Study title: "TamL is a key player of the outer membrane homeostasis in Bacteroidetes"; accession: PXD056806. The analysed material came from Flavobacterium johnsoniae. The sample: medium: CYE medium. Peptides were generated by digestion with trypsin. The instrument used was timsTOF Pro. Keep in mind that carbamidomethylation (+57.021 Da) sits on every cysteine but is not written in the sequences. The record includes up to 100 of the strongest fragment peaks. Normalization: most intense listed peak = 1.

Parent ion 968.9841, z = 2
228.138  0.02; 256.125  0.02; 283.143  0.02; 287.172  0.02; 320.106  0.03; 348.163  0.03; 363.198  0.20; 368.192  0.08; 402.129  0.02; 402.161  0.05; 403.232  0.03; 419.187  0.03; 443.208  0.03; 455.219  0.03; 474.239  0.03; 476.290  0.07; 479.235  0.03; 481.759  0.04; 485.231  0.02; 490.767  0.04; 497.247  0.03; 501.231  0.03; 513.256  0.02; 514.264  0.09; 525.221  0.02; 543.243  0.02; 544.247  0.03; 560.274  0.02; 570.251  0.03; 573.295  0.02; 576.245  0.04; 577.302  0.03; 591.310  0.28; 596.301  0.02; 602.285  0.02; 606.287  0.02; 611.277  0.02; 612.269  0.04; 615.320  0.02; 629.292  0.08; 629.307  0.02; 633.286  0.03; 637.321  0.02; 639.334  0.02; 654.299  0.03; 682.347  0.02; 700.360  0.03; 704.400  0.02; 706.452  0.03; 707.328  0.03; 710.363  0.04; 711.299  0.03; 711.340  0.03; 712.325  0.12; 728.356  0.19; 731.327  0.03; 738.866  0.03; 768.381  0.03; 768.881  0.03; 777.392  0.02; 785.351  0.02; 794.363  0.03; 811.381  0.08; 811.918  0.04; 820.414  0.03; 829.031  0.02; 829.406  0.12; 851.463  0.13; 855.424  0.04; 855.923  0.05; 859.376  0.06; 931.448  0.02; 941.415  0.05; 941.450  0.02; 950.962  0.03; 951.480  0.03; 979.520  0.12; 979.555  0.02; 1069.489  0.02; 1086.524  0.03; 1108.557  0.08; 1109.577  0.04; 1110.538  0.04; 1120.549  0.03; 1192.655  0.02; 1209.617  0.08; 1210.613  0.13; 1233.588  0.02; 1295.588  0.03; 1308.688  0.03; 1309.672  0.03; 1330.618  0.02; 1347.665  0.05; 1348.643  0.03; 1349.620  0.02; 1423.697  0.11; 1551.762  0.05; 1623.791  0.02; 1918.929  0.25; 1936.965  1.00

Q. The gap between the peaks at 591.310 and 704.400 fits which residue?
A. Gap 113.090: leucine or isoleucine (L/I), residue mass 113.084.

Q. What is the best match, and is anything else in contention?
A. NISAQDVTEQFIDLTSR (confidence 99%)

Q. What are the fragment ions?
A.
228.138,b2
287.172,a3
363.198,y3
368.192,b4-H2O
402.161,internal SAQD
476.290,y4
481.759,y8-NH3^2+
514.264,b5
573.295,y5-H2O
591.310,y5
596.301,y10-H2O^2+
611.277,b6-H2O
612.269,b6-NH3
629.292,b6
704.400,y6
711.340,b7-NH3
728.356,b7
811.381,b8-H2O
811.918,y14^2+
829.406,b8
851.463,y7
855.424,y15^2+
855.923,y15^2+ iso1
941.415,b9-NH3
979.520,y8
1069.489,b10-NH3
1086.524,b10
1108.557,y9
1209.617,y10
1233.588,b11
1308.688,y11
1423.697,y12
1551.762,y13
1936.965,precursor

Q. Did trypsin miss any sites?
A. No missed sites.

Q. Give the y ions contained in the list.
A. y3, y4, y5, y6, y7, y8, y9, y10, y11, y12, y13, y14 and y15.

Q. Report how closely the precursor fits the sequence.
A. Using the theoretical m/z of 968.9842, one obtains an error of -0.1 ppm.